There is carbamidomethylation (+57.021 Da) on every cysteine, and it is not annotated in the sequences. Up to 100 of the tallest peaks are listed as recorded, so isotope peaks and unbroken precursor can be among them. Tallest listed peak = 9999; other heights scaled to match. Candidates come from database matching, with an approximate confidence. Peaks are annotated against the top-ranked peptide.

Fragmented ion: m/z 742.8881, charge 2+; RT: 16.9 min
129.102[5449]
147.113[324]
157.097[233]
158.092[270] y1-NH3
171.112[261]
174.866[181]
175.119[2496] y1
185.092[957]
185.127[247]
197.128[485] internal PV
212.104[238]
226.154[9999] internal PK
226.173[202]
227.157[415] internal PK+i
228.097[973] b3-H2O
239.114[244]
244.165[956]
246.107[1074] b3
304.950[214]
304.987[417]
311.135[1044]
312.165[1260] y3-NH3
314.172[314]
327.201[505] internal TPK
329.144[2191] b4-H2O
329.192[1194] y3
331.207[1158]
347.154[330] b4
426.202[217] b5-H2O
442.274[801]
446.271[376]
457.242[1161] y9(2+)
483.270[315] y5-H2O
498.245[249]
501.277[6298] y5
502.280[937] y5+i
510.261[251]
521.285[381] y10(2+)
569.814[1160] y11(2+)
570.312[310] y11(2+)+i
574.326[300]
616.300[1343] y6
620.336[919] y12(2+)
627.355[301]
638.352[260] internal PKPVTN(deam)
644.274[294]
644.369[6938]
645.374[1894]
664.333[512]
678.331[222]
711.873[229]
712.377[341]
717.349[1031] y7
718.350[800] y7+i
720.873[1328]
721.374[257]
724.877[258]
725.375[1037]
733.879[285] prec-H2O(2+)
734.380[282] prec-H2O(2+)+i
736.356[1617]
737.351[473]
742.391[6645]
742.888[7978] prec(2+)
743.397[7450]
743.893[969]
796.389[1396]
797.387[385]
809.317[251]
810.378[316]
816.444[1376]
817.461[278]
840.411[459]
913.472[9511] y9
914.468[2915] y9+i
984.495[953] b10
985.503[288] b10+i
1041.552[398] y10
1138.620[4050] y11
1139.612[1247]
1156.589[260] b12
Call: SGTTPKPVTN(deam)ATPGR
Estimated probability: 99%
Mods: deamidation on N10
Elemental formula: C62H105N19O23
Calculated mass: 1483.7631 Da
Precursor error: -1.0 ppm
Intensity explained: 55%
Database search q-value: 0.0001
Order not fixed by the main ion series: S1-T3, P7-V8, A11-T12, P13-G14

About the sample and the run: The sample was sourced from Mus musculus. The protease here was trypsin. Spectra were acquired by HCD fragmentation; the instrument was Q Exactive HF.